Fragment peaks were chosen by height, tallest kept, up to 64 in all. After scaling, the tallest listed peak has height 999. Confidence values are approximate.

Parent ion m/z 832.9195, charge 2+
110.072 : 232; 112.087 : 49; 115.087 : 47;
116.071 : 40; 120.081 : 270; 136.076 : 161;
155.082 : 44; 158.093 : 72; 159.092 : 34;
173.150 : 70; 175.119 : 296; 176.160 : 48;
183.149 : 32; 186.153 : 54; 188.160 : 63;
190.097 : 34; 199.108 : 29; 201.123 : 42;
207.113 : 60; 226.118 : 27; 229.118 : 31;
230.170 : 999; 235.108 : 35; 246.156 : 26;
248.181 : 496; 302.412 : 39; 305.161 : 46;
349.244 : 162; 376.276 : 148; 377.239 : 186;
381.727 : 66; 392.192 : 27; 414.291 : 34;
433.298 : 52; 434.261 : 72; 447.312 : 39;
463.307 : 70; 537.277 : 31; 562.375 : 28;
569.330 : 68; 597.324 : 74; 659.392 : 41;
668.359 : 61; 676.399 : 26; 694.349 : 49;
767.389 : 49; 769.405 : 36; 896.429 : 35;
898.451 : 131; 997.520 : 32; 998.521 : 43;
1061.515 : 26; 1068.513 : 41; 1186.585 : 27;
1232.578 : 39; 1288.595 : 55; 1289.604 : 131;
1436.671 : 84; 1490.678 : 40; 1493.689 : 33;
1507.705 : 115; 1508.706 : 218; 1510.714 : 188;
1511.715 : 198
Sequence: [TMT6plex]-FGYATEVMGASFR 0.99
Chemical formula: C73[13C]4H114N17[15N]O21S
Bond coverage: 9 of 12
Order not fixed by the main ion series: G9-F12
Matched peaks:
tag ion: 230.170
y1: 175.119
Imm-F: 120.081
b1: 377.239
a1: 349.244
Imm-Y: 136.076
b6: 898.451
b3: 597.324
y1-NH3: 158.093
b2: 434.261
a3: 569.330
b4: 668.359
y12: 1288.595
y7: 767.389
Imm-R-NH3: 112.087
y2-NH3: 305.161
y10: 1068.513
b5: 769.405
y8: 896.429
b7: 997.520
y5: 537.277
y3-NH3: 392.192

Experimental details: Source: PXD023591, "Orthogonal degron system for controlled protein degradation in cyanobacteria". The sample was prepared from Synechococcus elongatus PCC 7942 = FACHB-805. The sample: strain: PCC 7942; method: TMT labelling, nanoLC-MS/MS Q Exactive HF-X, HCD DDA; mixed conditions: uninduced, 2 h induced, 4 h induced degron system (3 replicates each). The proteins were cleaved with trypsin.